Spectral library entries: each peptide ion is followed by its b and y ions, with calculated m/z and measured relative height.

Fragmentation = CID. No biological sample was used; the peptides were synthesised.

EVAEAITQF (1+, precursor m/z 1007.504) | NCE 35
294.1448 1% = y(2)+,
300.1554 1% = b(3)+,
395.1925 6% = y(3)+,
429.1980 3% = b(4)+,
500.2351 18% = b(5)+,
508.2766 7% = y(4)+,
579.3137 8% = y(5)+,
613.3192 68% = b(6)+,
708.3563 9% = y(6)+,
714.3668 38% = b(7)+,
779.3934 10% = y(7)+,
842.4254 100% = b(8)+,
878.4618 1% = y(8)+

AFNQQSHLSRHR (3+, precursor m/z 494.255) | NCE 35
175.1190 2% = y(1)+,
219.1128 6% = b(2)+,
234.6431 1% = y(3)++,
278.1591 1% = y(4)++,
312.1779 1% = y(2)+,
333.1557 1% = b(3)+,
334.7012 1% = y(5)++,
403.2306 3% = y(6)++,
407.1855 1% = b(7)++,
446.7466 10% = y(7)++,
461.2143 2% = b(4)+,
468.2790 2% = y(3)+,
507.2436 1% = b(9)++,
510.7759 9% = y(8)++,
555.3110 1% = y(4)+,
574.8052 14% = y(9)++,
585.2941 1% = b(10)++,
589.2729 1% = b(5)+,
631.8267 100% = y(10)++,
653.8236 6% = b(11)++,
668.3951 1% = y(5)+,
676.3049 1% = b(6)+,
705.3609 4% = y(11)++,
805.4540 1% = y(6)+,
813.3638 1% = b(7)+,
892.4860 1% = y(7)+,
926.4479 1% = b(8)+,
1169.5811 1% = b(10)+

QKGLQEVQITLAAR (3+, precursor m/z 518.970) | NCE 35
159.1002 1% = y(3)++,
175.1190 9% = y(1)+,
214.1368 2% = b(4)++,
215.6423 9% = y(4)++,
246.1561 14% = y(2)+,
257.1608 4% = b(2)+,
266.1661 3% = y(5)++,
278.1661 4% = b(5)++,
314.1823 4% = b(3)+,
317.1932 43% = y(3)+,
322.7081 7% = y(6)++,
342.6874 5% = b(6)++,
386.7374 28% = y(7)++,
392.2216 34% = b(7)++,
427.2664 8% = b(4)+,
430.2773 58% = y(4)+,
436.2716 17% = y(8)++,
456.2509 38% = b(8)++,
512.7929 58% = b(9)++,
531.3250 100% = y(5)+,
555.3250 19% = b(5)+,
563.3168 56% = b(10)++,
564.8222 19% = y(10)++,
619.8588 22% = b(11)++,
621.3643 10% = y(11)++,
644.4090 73% = y(6)+,
649.8750 7% = y(12)++,
655.3774 21% = b(12)++,
684.3675 18% = b(6)+,
690.8959 8% = b(13)++,
713.9225 6% = y(13)++,
772.4676 54% = y(7)+,
783.4359 14% = b(7)+,
871.5359 2% = y(8)+,
911.4945 7% = b(8)+,
1000.5786 1% = y(9)+,
1024.5786 3% = b(9)+,
1125.6262 1% = b(10)+,
1238.7103 1% = b(11)+